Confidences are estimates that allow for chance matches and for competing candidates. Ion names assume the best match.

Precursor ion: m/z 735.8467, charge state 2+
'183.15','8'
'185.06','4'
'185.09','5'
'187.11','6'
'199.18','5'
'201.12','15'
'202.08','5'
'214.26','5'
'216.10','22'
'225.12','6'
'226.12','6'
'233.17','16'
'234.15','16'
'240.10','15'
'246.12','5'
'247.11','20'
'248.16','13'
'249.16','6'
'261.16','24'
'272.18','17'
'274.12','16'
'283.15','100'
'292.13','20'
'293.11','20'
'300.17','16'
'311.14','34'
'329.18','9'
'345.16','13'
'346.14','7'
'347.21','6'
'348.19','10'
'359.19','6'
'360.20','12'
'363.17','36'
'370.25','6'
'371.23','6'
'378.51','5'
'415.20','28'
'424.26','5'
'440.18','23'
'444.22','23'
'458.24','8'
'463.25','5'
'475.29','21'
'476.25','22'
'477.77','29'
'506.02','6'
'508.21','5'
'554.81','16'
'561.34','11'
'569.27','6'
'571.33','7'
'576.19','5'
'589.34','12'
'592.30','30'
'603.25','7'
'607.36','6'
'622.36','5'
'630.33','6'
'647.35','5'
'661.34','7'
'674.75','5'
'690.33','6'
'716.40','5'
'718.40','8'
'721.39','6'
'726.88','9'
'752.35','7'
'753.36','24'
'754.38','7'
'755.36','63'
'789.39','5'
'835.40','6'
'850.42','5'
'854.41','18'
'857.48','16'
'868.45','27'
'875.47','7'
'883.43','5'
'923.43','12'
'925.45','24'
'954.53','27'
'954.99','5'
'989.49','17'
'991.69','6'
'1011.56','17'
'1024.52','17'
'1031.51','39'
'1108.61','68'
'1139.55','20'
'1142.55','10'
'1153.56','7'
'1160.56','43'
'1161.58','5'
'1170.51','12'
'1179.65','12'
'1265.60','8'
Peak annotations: y2 at 248.16, y5 at 592.30, y6 at 755.36, y7 at 868.45, y8 at 1031.51, y9 at 1160.56, b2 at 311.14, b3 at 440.18, b4 at 603.25, y3-H2O at 359.19, y9-H2O at 1142.55, a2 at 283.15, int YSQE at 508.21, int YEYI at 569.27
Hits:
- FYEYIYSQETK: confident
Formula: C70H95N13O22
Error: +5.0 ppm
Intensity explained: 29%
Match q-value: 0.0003
Protein match: Mediator of RNA polymerase II transcription subunit 1 (MED1, Q12321)
Position in protein: 228-238

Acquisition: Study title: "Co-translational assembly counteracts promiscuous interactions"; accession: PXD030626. The sample was obtained from Saccharomyces cerevisiae. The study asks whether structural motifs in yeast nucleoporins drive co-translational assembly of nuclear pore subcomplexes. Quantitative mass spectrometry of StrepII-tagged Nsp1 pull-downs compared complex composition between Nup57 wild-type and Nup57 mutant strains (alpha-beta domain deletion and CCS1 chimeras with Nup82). The sample: material: affinity pull-down eluate. Proteolytic enzyme: trypsin. Instrument = Orbitrap Fusion Lumos. Where isotope peaks gave a fragment's charge, it was converted to its singly charged m/z.